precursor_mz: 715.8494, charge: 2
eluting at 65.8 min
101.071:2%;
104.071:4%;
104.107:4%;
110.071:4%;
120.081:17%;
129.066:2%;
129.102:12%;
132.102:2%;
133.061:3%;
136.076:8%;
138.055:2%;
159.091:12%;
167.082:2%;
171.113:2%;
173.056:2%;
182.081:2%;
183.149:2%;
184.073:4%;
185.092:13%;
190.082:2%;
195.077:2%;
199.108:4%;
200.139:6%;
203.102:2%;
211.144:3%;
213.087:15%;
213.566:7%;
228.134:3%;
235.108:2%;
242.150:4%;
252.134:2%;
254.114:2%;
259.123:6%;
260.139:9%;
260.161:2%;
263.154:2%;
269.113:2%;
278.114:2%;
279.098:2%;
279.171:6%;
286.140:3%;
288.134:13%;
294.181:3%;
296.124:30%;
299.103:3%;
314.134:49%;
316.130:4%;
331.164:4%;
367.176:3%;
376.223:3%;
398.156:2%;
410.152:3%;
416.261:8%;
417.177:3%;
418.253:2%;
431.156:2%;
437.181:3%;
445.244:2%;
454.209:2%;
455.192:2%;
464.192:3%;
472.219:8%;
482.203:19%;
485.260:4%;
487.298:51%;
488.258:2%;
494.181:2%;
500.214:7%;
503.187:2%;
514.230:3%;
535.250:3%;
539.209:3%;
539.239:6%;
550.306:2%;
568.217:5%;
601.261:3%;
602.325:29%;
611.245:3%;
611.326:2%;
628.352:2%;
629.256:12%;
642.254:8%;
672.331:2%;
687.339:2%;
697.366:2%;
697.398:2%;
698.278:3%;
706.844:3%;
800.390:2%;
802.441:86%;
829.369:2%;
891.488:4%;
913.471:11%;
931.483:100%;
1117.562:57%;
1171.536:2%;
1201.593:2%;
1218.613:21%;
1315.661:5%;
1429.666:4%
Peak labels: y1 +L = 132.102 | y2 +Q = 260.161 | y3 +R = 416.261 | y4 +A = 487.298 | y5 +D = 602.325 | y7 +SL = 802.441 | y8 +E = 931.483 | y9 +W = 1117.562 | y10 +T = 1218.613 | y11 +P = 1315.661 | b2 +DP = 213.087 | b3 +T = 314.134 | b4 +W = 500.214 | b5 +E = 629.256 | b7 +SL = 829.369 | b10 +DAR = 1171.536 | y2-H2O = 242.150 | y6-H2O = 697.398 | y8-H2O = 913.471 | y10-NH3 = 1201.593 | b2-H2O = 195.077 | b3-H2O = 296.124 | b4-H2O = 482.203 | b5-H2O = 611.245 | b6-H2O = 698.278 | a2 = 185.092 | a3 = 286.140 | a4 = 472.219 | a5 = 601.261 | precursor-H2O 2+ = 706.844 | int. PT-CO = 171.113 | int. PT = 199.108 | int. TW-CO = 260.139 | int. TW = 288.134 | int. WE = 316.130 | int. TWE = 417.177 | int. PTWE = 514.230 | immonium Q = 101.071 | immonium W = 159.091
Match: DPTWESLDARQL (prob. 0.99)
PTMs: none; Error: +0.3 ppm; Matched intensity: 74%; Bond coverage: 10 of 11; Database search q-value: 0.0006; Protein: Plasma alpha-L-fucosidase (FUCA2, Q9BTY2); Taxon: Homo sapiens; Precursor neutral mass: 1429.684 Da

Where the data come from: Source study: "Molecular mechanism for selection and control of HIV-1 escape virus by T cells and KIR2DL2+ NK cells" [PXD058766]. Species in the dataset: Homo sapiens and Human immunodeficiency virus 1. HLA class I-peptide complexes immunoprecipitated with W6/32 from infected cells, acid-eluted, RP-HPLC pre-fractionated into odd/even pools; nanoLC C18 60 min gradient, Q Exactive HF-X DDA, HCD. Recorded for this sample: strain: CD4.221-C*12:02; material: B lymphoblastoid cells; treatment: HIV-1 NL4-3 PolV472A infection; genotype: virus Pol V472A mutant; time: 3 days post infection; extract: HLA class I peptides (W6/32 immunoprecipitation); fraction: odd fraction pool. Data were acquired on peptides that had not been treated with a protease.